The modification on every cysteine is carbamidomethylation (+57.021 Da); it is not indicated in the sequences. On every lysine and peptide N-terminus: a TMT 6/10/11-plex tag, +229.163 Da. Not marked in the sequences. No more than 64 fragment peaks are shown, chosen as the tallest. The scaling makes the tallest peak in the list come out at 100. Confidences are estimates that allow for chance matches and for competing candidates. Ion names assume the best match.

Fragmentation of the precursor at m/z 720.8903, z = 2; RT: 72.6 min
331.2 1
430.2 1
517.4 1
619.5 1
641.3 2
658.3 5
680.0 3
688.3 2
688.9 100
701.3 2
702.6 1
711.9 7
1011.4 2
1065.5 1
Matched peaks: 331.2 b1 +T | 1065.5 b8 | 701.3 b5-18 | 711.9 p-18^2
Top hit: TVSSDQM[+15.9949]AK [90%]
Modifications: oxidation on M7
Calculated monoisotopic mass: 1439.7696 Da
Explained intensity: 8%
Bond coverage: 2 of 8
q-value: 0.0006
From protein: Carbonic anhydrase 3 (Ca3, P14141)
Position in protein: 216-224
Taxon: Rattus norvegicus
Observed mass: 1439.766 Da
Termini: one end was not made by the enzyme
Order not shown by the fragments: V2-A8

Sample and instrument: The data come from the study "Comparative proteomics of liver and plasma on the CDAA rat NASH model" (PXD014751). The analysed material came from Rattus norvegicus. Sample conditions: strain: Han Wistar (RjHan:WI); time: 12 weeks on diet; diet: CDAA and CSAA animals mixed in one TMT plex. The proteins underwent trypsin digestion. The instrument was Orbitrap Fusion Lumos, and the fragmentation method was CID. Fragments were measured at unit resolution, so match them within 0.5 m/z.